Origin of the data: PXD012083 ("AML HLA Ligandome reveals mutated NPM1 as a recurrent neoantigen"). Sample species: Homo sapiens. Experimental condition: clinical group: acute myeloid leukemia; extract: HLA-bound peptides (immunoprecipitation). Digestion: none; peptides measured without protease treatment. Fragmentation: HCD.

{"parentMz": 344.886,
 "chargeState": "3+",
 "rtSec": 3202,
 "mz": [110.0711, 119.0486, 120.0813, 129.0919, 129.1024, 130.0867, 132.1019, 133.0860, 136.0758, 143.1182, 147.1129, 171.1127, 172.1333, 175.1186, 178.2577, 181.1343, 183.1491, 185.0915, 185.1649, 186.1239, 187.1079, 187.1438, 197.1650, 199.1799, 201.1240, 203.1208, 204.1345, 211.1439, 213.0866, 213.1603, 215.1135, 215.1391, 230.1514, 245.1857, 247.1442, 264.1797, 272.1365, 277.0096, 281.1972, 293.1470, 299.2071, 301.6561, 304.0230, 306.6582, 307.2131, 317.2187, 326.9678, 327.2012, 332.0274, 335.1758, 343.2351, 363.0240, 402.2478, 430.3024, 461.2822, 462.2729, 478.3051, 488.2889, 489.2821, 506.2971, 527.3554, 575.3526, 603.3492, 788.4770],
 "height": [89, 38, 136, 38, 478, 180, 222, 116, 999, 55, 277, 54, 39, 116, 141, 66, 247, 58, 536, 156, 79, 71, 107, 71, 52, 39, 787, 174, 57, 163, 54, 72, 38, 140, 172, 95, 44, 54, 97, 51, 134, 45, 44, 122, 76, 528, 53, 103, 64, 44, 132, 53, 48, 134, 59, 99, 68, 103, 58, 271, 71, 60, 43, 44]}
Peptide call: KTLYPIIGK [99%]
Elemental formula: C50H85N11O12
Calculated monoisotopic mass: 1031.6379 Da
Intensity explained: 60%
Cleavages seen: 7 of 8
Organism: Homo sapiens
Order taken from the database: K1-T2
Peak identities:
147.1129	y1
204.1345	y2
317.2187	y3
430.3024	y4
527.3554	y5
264.1797	y5 2+
230.1514	b2
343.2351	b3
506.2971	b4
603.3492	b5
129.1024	y1-H2O
130.0867	y1-NH3
186.1239	y2-H2O
187.1079	y2-NH3
299.2071	y3-H2O
488.2889	b4-H2O
478.3051	a4
575.3526	a5
143.1182	int(IG-CO)
171.1127	int(IG)
183.1491	int(PI-CO)
187.1438	int(TL-CO)
211.1439	int(PI)
215.1391	int(TL)
136.0758	Y immonium